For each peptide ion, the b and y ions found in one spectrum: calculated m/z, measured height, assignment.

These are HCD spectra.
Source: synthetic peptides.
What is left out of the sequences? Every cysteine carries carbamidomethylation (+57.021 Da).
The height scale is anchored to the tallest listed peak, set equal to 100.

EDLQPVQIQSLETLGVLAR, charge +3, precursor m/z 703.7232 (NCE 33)
175.12 (24) "y1+"
245.08 (28) "b2+"
246.16 (11) "y2+"
314.71 (1) "y6++"
358.16 (14) "b3+"
359.24 (17) "y3+"
458.31 (12) "y4+"
486.22 (18) "b4+"
515.33 (100) "y5+"
583.27 (2) "b5+"
628.41 (23) "y6+"
682.34 (9) "b6+"
729.46 (45) "y7+"
810.40 (13) "b7+"
812.48 (1) "y15++"
858.50 (58) "y8+"
923.48 (8) "b8+"
971.59 (17) "y9+"
1051.54 (2) "b9+"
1058.62 (46) "y10+"
1138.57 (4) "b10+"
1186.68 (20) "y11+"
1299.76 (10) "y12+"
1380.70 (2) "b12+"
1427.82 (3) "y13+"

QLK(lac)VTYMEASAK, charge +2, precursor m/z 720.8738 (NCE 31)
147.11 (85) "y1+"
218.15 (17) "y2+"
242.15 (25) "b2+"
305.18 (21) "y3+"
376.22 (39) "y4+"
442.27 (22) "b3+"
468.75 (2) "b7++"
500.24 (6) "y9++"
505.26 (22) "y5+"
533.27 (1) "b8++"
541.33 (11) "b4+"
600.30 (2) "y10++"
636.30 (21) "y6+"
799.37 (49) "y7+"
900.41 (100) "y8+"
936.49 (7) "b7+"
999.48 (91) "y9+"
1136.57 (1) "b9+"
1199.60 (35) "y10+"
1223.60 (4) "b10+"
1294.63 (3) "b11+"
1312.68 (3) "y11+"

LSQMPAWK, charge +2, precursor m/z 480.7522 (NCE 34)
147.11 (12) "y1+"
201.12 (17) "b2+"
251.14 (8) "y4++"
329.18 (6) "b3+"
333.19 (39) "y2+"
404.23 (9) "y3+"
501.28 (100) "y4+"
628.31 (1) "b6+"
632.32 (28) "y5+"
760.38 (9) "y6+"
847.41 (44) "y7+"